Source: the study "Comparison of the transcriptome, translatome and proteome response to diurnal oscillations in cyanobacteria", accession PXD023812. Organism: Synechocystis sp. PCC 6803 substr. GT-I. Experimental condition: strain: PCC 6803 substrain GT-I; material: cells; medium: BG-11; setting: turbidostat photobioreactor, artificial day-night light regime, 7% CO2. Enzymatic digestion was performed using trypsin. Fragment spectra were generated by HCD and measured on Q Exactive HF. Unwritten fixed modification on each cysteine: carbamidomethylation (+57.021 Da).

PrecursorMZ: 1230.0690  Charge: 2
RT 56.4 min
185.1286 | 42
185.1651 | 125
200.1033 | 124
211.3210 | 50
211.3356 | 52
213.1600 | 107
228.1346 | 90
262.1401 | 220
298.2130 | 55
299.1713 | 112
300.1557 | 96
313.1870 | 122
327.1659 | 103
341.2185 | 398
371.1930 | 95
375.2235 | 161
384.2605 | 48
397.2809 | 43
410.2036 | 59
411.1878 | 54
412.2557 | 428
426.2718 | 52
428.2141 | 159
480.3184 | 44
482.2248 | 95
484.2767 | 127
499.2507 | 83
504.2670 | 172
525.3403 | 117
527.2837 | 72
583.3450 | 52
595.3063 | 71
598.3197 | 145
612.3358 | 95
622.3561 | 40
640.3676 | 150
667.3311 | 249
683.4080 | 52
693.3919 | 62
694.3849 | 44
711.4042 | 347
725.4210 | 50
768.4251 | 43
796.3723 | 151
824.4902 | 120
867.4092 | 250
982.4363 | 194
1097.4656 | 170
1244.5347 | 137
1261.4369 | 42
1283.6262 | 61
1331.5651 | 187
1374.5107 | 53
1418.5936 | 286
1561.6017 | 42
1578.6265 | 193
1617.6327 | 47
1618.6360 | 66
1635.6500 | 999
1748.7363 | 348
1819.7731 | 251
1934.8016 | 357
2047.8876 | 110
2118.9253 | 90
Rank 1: IVQALN(+0.98)ALGCSSFDDAEYEIDK
Probability correct: 99%
Mods: deamidation on N6
Calculated mass: 2458.1210 Da
Explained intensity: 83%
Backbone bonds with an ion: 19 of 21
Protein: Ssr1853 protein (ssr1853, P72639)
Residues: 41-62
Species: Synechocystis sp.
Precursor neutral mass: 2458.123 Da
Stretches of unproven order: I1-V2, D21-K22
Fragment assignments:
- 185.1286: internal AL
- 185.1651: a2
- 200.1033: internal QA
- 213.1600: b2
- 228.1346: internal VQ
- 262.1401: y2
- 299.1713: internal VQA
- 300.1557: internal ALN(+0.98)
- 313.1870: internal QAL
- 341.2185: b3
- 371.1930: internal ALN(+0.98)A
- 375.2235: y3
- 384.2605: a4
- 412.2557: b4
- 428.2141: internal QALN(+0.98)
- 504.2670: y4
- 525.3403: b5
- 622.3561: b6-H2O
- 640.3676: b6
- 667.3311: y5
- 683.4080: a7
- 693.3919: b7-H2O
- 694.3849: b7-NH3
- 711.4042: b7
- 796.3723: y6
- 824.4902: b8
- 867.4092: y7
- 982.4363: y8
- 1097.4656: y9
- 1244.5347: y10
- 1331.5651: y11
- 1418.5936: y12
- 1561.6017: y13-NH3
- 1578.6265: y13
- 1617.6327: y14-H2O
- 1618.6360: y14-NH3
- 1635.6500: y14
- 1748.7363: y15
- 1819.7731: y16
- 1934.8016: y17
- 2047.8876: y18
- 2118.9253: y19